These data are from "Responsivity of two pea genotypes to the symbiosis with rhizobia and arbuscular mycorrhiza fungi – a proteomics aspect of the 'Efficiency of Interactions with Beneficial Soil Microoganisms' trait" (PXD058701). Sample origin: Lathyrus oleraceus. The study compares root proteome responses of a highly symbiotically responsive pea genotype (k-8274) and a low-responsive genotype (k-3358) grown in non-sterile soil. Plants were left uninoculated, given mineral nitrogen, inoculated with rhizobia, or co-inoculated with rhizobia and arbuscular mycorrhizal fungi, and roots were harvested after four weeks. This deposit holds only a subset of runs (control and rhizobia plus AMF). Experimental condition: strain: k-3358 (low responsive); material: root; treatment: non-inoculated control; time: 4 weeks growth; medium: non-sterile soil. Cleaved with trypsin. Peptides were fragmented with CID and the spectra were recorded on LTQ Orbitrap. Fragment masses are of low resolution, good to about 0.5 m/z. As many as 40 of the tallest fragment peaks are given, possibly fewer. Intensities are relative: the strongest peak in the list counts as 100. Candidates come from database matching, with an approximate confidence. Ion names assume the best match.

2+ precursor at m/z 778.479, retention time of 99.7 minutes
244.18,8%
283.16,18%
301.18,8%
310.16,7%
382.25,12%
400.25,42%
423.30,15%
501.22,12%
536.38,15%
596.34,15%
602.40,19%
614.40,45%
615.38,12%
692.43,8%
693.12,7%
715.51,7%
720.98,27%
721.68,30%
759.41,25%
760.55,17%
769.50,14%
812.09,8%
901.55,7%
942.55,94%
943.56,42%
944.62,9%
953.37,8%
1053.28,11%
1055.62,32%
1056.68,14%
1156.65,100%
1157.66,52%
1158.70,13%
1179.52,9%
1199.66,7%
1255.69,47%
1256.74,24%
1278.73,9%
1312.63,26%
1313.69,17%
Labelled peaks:
244.18 y2
942.55 y8
1055.62 y9
1156.65 y10
1255.69 y11
692.43 y12++
720.98 y13++
301.18 b3
400.25 b4
501.22 b5
614.40 b6
1199.66 b11
1312.63 b12
283.16 b3-H2O
382.25 b4-H2O
596.34 b6-H2O
759.41 b7-H2O
769.50 prec-H2O++
615.38 b6 isotope
943.56 y8 isotope
1056.68 y9 isotope
1157.66 y10 isotope
1256.74 y11 isotope
1313.69 b12 isotope
Suggested sequence: DGKVTLYPVILLPK, high
Modified residues: none
Formula: C75H126N16O19
Theoretical neutral mass: 1554.9385 Da
Backbone bonds with an ion: 8 of 13
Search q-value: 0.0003
Protein: Adenosine kinase (KIW84_061963, A0A9D5A7P3)
Location: 272-285
Taxon: Pisum sativum
Measured neutral mass: 1554.943 Da
Residues whose order the peaks leave open: Y7-L11, P13-K14